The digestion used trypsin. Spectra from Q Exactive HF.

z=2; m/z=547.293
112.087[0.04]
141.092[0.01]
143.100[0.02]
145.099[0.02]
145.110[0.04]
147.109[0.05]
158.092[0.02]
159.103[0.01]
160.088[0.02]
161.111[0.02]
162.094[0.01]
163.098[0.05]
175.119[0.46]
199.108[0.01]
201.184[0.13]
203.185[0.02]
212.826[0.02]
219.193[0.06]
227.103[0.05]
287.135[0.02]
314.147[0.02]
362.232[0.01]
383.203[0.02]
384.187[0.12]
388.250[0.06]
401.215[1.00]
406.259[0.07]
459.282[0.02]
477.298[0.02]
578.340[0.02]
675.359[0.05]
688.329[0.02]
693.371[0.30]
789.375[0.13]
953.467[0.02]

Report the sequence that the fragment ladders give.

For the precursor at m/z 547.293 in charge state 2+, the neutral mass is 1092.571 Da.

Series: y; read from: C-terminus; start: water plus a proton (19.018):
y1 175.119: +156.101 = R
y3 401.215: +226.096 = a mass that would fit E + P
y? 688.329: +287.114 = a mass that would fit T + W
From the last y ion up to MH+: 405.25 = T with the terminal +304.21

b ions, from the N-terminus, starting at a proton (1.007):
b1 406.259: +405.252 = T with the terminal +304.21
b2 477.298: +71.039 = A
b3 578.340: +101.042 = T
b4 693.371: +115.031 = D
Spacing between the final b ion and MH+ minus water: 382.20 = a gap that this step does not resolve

What the steps support is (+304.21)-TATD[226.096 Da]R; they leave the rest open.

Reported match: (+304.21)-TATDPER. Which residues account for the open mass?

PE weighs 226.095, for the gap of 226.096.
The whole peptide comes to 1092.572 Da, against 1092.571 measured.

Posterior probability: 98%
Peak annotations:
175.119	y1
401.215	y3
688.329	y6
406.259	b1
477.298	b2
578.340	b3
693.371	b4
158.092	y1-NH3
287.135	y2-NH3
383.203	y3-H2O
384.187	y3-NH3
459.282	b2-H2O
675.359	b4-H2O
199.108	internal PE-CO
227.103	internal PE
112.087	imm. R-NH3